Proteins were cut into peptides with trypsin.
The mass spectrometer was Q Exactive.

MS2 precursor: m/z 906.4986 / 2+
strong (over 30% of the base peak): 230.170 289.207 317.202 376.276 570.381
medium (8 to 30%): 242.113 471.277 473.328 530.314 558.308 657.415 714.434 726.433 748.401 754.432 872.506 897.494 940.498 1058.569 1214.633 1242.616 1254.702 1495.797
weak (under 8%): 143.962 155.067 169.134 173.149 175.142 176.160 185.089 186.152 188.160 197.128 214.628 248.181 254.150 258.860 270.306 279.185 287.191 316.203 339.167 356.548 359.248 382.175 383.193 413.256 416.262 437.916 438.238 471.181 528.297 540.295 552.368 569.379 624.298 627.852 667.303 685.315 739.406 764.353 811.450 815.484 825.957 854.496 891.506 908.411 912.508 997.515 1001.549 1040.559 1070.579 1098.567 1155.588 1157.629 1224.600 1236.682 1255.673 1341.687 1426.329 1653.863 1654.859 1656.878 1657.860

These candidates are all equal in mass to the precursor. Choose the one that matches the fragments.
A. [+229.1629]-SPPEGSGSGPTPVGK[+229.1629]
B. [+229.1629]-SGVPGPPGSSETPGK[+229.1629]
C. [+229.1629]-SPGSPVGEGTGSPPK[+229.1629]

C, sequence [+229.1629]-SPGSPVGEGTGSPPK[+229.1629]. Matched b and y ions per candidate: 5 for A, 4 for B and 24 for C.

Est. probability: 99%
Ion assignments: 570.381 y3; 230.170 cleaved tag; 376.276 y1; 317.202 b1; 289.207 a1; 473.328 y2; 558.308 b4; 872.506 y7; 1058.569 y9; 530.314 a4; 714.434 y5; 754.432 b6; 1254.702 y11; 1495.797 y14; 1242.616 b12; 471.277 b3; 726.433 a6; 748.401 y14^2; 940.498 b8; 242.113 internal PGS; 897.494 precursor-H2O^2; 657.415 y4; 169.134 internal PV-CO; 383.193 internal PVGE; 1224.600 b12-H2O; 997.515 b9; 815.484 y6; 552.368 y3-H2O; 811.450 b7; 197.128 internal PV; 1098.567 b10; 438.238 internal PGSPV; 627.852 y11^2; 540.295 b4-H2O; 1155.588 b11; 1236.682 y11-H2O; 1040.559 y9-H2O; 854.496 y7-H2O; 1001.549 y8; 1157.629 y10; 254.150 internal PVG; 339.167 internal PGSP; 359.248 y1-NH3